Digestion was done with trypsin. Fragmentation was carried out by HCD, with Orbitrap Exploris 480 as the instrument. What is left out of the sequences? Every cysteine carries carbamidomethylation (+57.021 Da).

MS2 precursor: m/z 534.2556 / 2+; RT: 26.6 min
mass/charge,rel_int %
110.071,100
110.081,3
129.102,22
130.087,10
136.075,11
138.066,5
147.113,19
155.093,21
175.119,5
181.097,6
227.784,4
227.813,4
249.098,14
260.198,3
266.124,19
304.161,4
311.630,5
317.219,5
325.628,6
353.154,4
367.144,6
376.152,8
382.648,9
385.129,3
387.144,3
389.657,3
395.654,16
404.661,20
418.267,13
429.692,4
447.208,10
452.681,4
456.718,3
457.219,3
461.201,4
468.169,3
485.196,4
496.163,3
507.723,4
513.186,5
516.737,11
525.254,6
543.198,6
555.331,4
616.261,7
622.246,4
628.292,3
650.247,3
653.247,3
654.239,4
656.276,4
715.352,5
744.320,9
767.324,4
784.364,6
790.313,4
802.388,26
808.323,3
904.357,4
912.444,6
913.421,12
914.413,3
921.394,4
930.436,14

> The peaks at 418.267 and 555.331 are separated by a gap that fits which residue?
Spacing 137.064 -> histidine (H), residue mass 137.059.

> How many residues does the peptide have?
Length: 9 residues.

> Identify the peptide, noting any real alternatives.
  HQSCHTGIK (99%)

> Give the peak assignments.
immonium H = 110.071; y(1)-H2O = 129.102; y(1)-NH3 = 130.087; y(1) = 147.113; b(2)-NH3 = 249.098; y(2) = 260.198; b(2) = 266.124; y(3) = 317.219; b(5)^2+ = 325.628; b(3) = 353.154; b(6)-H2O^2+ = 367.144; b(6)^2+ = 376.152; int. SCH = 385.129; b(7)-H2O^2+ = 395.654; b(7)^2+ = 404.661; y(4) = 418.267; y(8)-H2O^2+ = 456.718; y(8)-NH3^2+ = 457.219; b(8)^2+ = 461.201; b(4)-NH3 = 496.163; b(4) = 513.186; precursor-H2O^2+ = 525.254; y(5) = 555.331; b(5) = 650.247; y(6) = 715.352; y(7)-H2O = 784.364; b(7)-H2O = 790.313; y(7) = 802.388; b(7) = 808.323; b(8)-NH3 = 904.357; y(8)-H2O = 912.444; y(8)-NH3 = 913.421; b(8) = 921.394; y(8) = 930.436

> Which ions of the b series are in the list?
b2, b3, b4, b5, b6, b7 and b8.

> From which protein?
Vascular endothelial zinc finger 1 (Vezf1, Q9Z162), residues 92 to 100.